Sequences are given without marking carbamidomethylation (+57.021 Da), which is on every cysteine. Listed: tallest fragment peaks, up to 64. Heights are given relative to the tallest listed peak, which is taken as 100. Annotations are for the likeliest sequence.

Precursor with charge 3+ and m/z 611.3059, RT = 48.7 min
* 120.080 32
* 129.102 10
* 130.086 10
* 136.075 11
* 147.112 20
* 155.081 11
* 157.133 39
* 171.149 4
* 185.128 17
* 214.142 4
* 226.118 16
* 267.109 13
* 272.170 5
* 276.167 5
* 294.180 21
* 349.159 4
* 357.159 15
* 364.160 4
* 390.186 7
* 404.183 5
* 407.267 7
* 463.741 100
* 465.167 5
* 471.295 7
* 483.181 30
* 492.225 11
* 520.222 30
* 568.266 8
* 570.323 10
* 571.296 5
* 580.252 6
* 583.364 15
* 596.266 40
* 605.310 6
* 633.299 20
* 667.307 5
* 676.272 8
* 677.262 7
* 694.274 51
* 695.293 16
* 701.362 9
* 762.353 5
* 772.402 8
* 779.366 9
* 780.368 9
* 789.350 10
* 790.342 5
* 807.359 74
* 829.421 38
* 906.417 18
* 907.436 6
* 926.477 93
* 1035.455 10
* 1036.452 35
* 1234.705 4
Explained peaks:
- 147.112: y1 +K
- 294.180: y2 +F
- 407.267: y3 +I
- 570.323: y4 +Y
- 701.362: y5 +M
- 772.402: y6 +A
- 829.421: y7 +G
- 926.477: y8 +P
- 463.741: y8²⁺
- 349.159: b3 +NPH
- 694.274: b6 +ESE
- 807.359: b7 +I
- 404.183: b7²⁺
- 906.417: b8 +V
- 129.102: y1-H2O
- 130.086: y1-NH3
- 276.167: y2-H2O
- 676.272: b6-H2O
- 789.350: b7-H2O
- 790.342: b7-NH3
- 779.366: a7
- 155.081: internal-PG
- 226.118: internal-PGA
- 267.109: internal-HE
- 357.159: internal-PGAM
- 364.160: internal-PHE
- 483.181: internal-HESE
- 520.222: internal-PGAMY
- 633.299: internal-PGAMYI
- 120.080: imm(F)
- 136.075: imm(Y)
Rank 1: NPHESEIVPGAMYIFK
How sure: 99%
Molecular formula: C84H126N20O24S
Calculated mass: 1830.8975 Da
Bond coverage: 11 of 15
Protein's organism: Caenorhabditis elegans

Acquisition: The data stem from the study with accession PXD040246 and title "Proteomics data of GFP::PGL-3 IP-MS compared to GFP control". Species sampled: Caenorhabditis elegans. Recorded for this sample: material: embryos; treatment: heat stress (26 °C); extract: GFP-Trap immunoprecipitation. The enzyme used for digestion was trypsin. Instrument: Orbitrap Exploris 480 (fragmentation by HCD).